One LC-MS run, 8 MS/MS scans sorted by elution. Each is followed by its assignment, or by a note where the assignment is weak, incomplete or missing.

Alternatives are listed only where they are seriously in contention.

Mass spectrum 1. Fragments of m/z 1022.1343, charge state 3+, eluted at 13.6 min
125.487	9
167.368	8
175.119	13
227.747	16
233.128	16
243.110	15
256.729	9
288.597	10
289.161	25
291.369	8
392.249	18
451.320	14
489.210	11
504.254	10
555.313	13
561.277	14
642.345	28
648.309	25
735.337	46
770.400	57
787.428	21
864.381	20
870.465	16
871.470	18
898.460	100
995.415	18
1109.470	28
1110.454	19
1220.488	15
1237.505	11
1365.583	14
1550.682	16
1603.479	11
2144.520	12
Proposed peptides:
#1 [TMTpro]-SYSQQPYNNQGQQQNMESSGSQGGR, probability 0.99
Interpreted peaks: 175.119 -> y1, 289.161 -> y3, 504.254 -> y5, 561.277 -> y6, 648.309 -> y7, 735.337 -> y8, 864.381 -> y9, 995.415 -> y10, 1109.470 -> y11, 1237.505 -> y12, 1365.583 -> y13, 1550.682 -> y15, 392.249 -> b1, 555.313 -> b2, 642.345 -> b3, 770.400 -> b4, 898.460 -> b5, 489.210 -> y10-H2O++, 1220.488 -> y12-NH3, 870.465 -> a5, 243.110 -> int NQ

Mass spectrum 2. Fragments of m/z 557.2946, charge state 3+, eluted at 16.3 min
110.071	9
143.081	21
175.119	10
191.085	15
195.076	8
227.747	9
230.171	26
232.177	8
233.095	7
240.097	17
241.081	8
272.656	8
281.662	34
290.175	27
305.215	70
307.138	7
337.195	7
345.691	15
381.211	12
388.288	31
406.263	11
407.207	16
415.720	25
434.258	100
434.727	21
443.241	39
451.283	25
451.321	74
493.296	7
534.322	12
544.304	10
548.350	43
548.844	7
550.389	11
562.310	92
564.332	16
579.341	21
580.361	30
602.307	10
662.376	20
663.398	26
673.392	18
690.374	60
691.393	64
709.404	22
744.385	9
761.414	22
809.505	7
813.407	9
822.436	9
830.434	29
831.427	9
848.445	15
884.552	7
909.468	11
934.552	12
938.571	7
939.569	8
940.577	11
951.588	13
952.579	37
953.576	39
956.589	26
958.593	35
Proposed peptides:
#1 [TMTpro]-EQQASME[Dehydrated]EK[TMTpro], probability 0.75
#2 [TMTpro]-EQQAS[Dehydrated]MEEK[TMTpro], probability 0.10
Localization is not certain.
Interpreted peaks (first sequence): 451.321 -> y1, 580.361 -> y2, 691.393 -> y3, 822.436 -> y4, 909.468 -> y5, 434.258 -> b1, 562.310 -> b2, 690.374 -> b3, 761.414 -> b4, 848.445 -> b5, 673.392 -> y3-H2O, 337.195 -> y3-H2O++, 544.304 -> b2-H2O, 744.385 -> b4-NH3, 830.434 -> b5-H2O, 831.427 -> b5-NH3, 406.263 -> a1, 534.322 -> a2, 662.376 -> a3, 241.081 -> int E[Dehydrated]E, 305.215 -> intact tag

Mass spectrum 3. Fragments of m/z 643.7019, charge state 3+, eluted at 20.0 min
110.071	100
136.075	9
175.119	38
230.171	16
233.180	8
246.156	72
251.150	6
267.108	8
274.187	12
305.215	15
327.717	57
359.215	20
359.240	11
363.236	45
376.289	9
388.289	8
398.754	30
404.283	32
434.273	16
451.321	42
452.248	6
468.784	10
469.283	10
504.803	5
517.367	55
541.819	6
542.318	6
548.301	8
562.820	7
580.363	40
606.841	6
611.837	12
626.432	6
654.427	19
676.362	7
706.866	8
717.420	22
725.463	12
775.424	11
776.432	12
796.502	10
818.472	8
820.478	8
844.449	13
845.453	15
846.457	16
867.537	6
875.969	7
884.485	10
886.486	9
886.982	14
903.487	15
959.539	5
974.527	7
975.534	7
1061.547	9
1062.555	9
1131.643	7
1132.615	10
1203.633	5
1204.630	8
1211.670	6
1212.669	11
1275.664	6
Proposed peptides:
#1 [TMTpro]-VLHAAASAGEHEK[TMTpro] selected as M+1, probability 0.99
Interpreted peaks: 451.321 -> y1, 580.363 -> y2, 717.420 -> y3, 359.215 -> y3++, 846.457 -> y4, 903.487 -> y5, 452.248 -> y5++, 974.527 -> y6, 1061.547 -> y7, 1203.633 -> y9, 404.283 -> b1, 517.367 -> b2, 654.427 -> b3, 327.717 -> b3++, 725.463 -> b4, 363.236 -> b4++, 796.502 -> b5, 398.754 -> b5++, 867.537 -> b6, 434.273 -> b6++, 541.819 -> b9++, 1211.670 -> b10, 468.784 -> b7-H2O++, 376.289 -> a1, 626.432 -> a3, 251.150 -> int LH, 267.108 -> int EH, 110.071 -> immonium H, 305.215 -> intact tag, 469.283 -> b7-H2O++ M+1, 542.318 -> b9++ M+1, 975.534 -> y6 M+1, 1062.555 -> y7 M+1, 1204.630 -> y9 M+1, 1212.669 -> b10 M+1

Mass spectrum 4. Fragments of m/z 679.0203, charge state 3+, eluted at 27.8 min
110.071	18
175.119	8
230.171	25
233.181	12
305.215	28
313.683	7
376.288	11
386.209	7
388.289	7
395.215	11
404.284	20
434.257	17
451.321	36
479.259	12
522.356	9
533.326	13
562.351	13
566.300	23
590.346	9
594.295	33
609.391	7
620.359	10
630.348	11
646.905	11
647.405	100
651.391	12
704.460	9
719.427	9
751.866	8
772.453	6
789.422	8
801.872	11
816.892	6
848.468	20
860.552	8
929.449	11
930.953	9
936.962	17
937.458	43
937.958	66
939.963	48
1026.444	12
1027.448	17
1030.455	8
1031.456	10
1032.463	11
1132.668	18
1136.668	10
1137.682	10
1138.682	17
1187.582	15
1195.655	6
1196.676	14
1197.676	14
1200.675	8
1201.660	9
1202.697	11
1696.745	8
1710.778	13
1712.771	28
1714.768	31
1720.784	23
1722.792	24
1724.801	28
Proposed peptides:
#1 [TMTpro]-VESVEPSENEASK[TMTpro] and a sodium ion in place of a proton (+21.982 Da), position not fixed by the fragments, probability 0.90
Interpreted peaks: 451.321 -> y1, 609.391 -> y3, 1187.582 -> y8, 594.295 -> y8++, 751.866 -> y11++, 404.284 -> b1, 533.326 -> b2, 620.359 -> b3, 719.427 -> b4, 848.468 -> b5, 376.288 -> a1, 305.215 -> intact tag

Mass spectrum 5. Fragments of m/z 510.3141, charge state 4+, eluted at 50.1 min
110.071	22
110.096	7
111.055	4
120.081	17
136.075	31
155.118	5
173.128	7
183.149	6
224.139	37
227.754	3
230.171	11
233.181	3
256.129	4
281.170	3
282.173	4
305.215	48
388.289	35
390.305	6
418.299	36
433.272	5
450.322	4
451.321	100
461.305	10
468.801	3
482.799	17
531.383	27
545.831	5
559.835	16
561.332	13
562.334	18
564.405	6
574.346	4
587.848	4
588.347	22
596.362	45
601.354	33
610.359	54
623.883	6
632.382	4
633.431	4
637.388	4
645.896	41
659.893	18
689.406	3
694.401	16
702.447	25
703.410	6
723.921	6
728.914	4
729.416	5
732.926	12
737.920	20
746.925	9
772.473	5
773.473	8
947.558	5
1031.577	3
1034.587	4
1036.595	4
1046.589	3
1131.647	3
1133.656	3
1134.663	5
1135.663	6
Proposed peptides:
#1 [TMTpro]-LLYNRPGTVSS[Dehydrated]LK[TMTpro], probability 0.80
#2 [TMTpro]-LLYNRPGTVS[Dehydrated]SLK[TMTpro], probability 0.10
Localization is not certain.
Interpreted peaks (first sequence): 451.321 -> y1, 564.405 -> y2, 633.431 -> y3, 418.299 -> b1, 531.383 -> b2, 482.799 -> b5++, 559.835 -> b7++, 610.359 -> b8++, 659.893 -> b9++, 703.410 -> b10++, 737.920 -> b11++, 702.447 -> y4-H2O, 947.558 -> b5-NH3, 601.354 -> b8-H2O++, 694.401 -> b10-H2O++, 728.914 -> b11-H2O++, 390.305 -> a1, 256.129 -> int PGT, 136.075 -> immonium Y, 305.215 -> intact tag, 729.416 -> b11-H2O++ M+1

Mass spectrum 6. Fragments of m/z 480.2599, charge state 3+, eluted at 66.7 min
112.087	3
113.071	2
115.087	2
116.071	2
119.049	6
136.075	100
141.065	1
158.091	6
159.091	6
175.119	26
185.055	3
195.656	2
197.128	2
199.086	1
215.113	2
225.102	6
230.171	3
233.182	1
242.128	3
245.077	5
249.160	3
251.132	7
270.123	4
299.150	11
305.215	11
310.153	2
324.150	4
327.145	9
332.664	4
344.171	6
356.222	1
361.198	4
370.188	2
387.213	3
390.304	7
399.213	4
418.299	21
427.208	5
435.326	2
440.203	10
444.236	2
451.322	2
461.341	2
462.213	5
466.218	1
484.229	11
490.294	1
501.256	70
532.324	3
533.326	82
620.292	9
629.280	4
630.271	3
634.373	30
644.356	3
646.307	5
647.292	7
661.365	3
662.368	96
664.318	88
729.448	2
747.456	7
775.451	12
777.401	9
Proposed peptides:
#1 [TMTpro]-LDELYGT[Dehydrated]WR, probability 0.90
Interpreted peaks: 175.119 -> y1, 361.198 -> y2, 444.236 -> y3, 501.256 -> y4, 251.132 -> y4++, 664.318 -> y5, 332.664 -> y5++, 777.401 -> y6, 418.299 -> b1, 533.326 -> b2, 662.368 -> b3, 775.451 -> b4, 158.091 -> y1-NH3, 344.171 -> y2-NH3, 427.208 -> y3-NH3, 484.229 -> y4-NH3, 242.128 -> y4-H2O++, 646.307 -> y5-H2O, 647.292 -> y5-NH3, 324.150 -> y5-NH3++, 644.356 -> b3-H2O, 390.304 -> a1, 634.373 -> a3, 747.456 -> a4, 113.071 -> int GT[Dehydrated]-CO, 141.065 -> int GT[Dehydrated], 245.077 -> int DE, 270.123 -> int T[Dehydrated]W, 327.145 -> int GT[Dehydrated]W, 112.087 -> immonium R-NH3, 136.075 -> immonium Y, 159.091 -> immonium W, 305.215 -> intact tag

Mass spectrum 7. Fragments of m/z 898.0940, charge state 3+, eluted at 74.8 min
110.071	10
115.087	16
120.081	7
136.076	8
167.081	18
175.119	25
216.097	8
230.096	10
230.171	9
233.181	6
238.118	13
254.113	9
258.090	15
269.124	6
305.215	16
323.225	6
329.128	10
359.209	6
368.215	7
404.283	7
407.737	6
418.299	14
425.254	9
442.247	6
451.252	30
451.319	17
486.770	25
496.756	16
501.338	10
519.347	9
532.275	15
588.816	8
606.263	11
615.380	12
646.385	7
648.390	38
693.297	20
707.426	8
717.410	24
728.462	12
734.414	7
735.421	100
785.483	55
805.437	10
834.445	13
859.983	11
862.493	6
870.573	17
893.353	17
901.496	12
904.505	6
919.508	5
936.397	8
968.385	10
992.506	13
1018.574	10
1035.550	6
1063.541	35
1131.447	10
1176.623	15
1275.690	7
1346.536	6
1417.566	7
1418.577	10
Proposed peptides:
#1 [TMTpro]-LTESPC[Carbamidomethyl]ALVASQYGW[Dioxidation]SGNMER, probability 0.85
Interpreted peaks: 175.119 -> y1, 606.263 -> y5, 693.297 -> y6, 968.385 -> y8, 1131.447 -> y9, 1346.536 -> y11, 1417.566 -> y12, 418.299 -> b1, 519.347 -> b2, 648.390 -> b3, 735.421 -> b4, 992.506 -> b6, 1063.541 -> b7, 1176.623 -> b8, 1275.690 -> b9, 893.353 -> y7-H2O, 501.338 -> b2-H2O, 717.410 -> b4-H2O, 707.426 -> a4, 1035.550 -> a7, 216.097 -> int SQ, 230.096 -> int PC[Carbamidomethyl]-CO, 258.090 -> int PC[Carbamidomethyl], 329.128 -> int PC[Carbamidomethyl]A, 136.076 -> immonium Y, 305.215 -> intact tag, 1418.577 -> y12 M+1

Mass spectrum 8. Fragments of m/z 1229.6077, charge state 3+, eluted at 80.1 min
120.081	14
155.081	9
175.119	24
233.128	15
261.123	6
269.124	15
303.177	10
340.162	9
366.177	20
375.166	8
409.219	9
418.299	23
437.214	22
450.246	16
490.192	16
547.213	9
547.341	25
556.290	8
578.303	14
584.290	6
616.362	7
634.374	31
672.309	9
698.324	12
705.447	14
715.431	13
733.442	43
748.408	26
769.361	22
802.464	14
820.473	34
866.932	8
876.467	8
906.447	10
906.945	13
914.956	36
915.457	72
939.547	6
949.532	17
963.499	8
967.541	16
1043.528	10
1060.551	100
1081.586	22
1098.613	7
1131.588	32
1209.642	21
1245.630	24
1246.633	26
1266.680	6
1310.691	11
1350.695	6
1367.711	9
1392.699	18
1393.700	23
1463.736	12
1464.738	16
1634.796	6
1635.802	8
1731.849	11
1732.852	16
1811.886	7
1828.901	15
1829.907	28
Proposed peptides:
#1 [TMTpro]-LESVSFNQTGPYNDPPGNAFNAPSQGLQFQR selected as M+2, probability 0.95
Interpreted peaks: 175.119 -> y1, 303.177 -> y2, 450.246 -> y3, 578.303 -> y4, 748.408 -> y6, 876.467 -> y7, 963.499 -> y8, 1060.551 -> y9, 1131.588 -> y10, 1245.630 -> y11, 1392.699 -> y12, 1463.736 -> y13, 1634.796 -> y15, 1731.849 -> y16, 1828.901 -> y17, 914.956 -> y17++, 418.299 -> b1, 547.341 -> b2, 634.374 -> b3, 733.442 -> b4, 820.473 -> b5, 967.541 -> b6, 1081.586 -> b7, 1209.642 -> b8, 1310.691 -> b9, 1367.711 -> b10, 1043.528 -> y9-NH3, 1811.886 -> y17-NH3, 906.447 -> y17-NH3++, 616.362 -> b3-H2O, 715.431 -> b4-H2O, 802.464 -> b5-H2O, 949.532 -> b6-H2O, 1350.695 -> b10-NH3, 705.447 -> a4, 939.547 -> a6, 155.081 -> int GP, 233.128 -> int PY-CO, 261.123 -> int PY, 269.124 -> int PGN, 340.162 -> int PGNA, 366.177 -> int PPGN, 375.166 -> int PYN, 437.214 -> int PPGNA, 490.192 -> int PYND, 120.081 -> immonium F, 906.945 -> y17-NH3++ M+1, 915.457 -> y17++ M+1, 1246.633 -> y11 M+1, 1393.700 -> y12 M+1, 1464.738 -> y13 M+1, 1635.802 -> y15 M+1, 1732.852 -> y16 M+1, 1829.907 -> y17 M+1

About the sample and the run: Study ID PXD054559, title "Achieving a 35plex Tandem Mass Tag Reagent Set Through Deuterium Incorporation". organism=Homo sapiens. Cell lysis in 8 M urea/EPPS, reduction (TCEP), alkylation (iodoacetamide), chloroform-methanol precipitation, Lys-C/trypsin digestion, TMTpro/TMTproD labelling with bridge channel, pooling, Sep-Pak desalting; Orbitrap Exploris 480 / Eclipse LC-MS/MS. Sample details: material: cells. Digestion was done with trypsin. For these spectra the fragmentation method was HCD.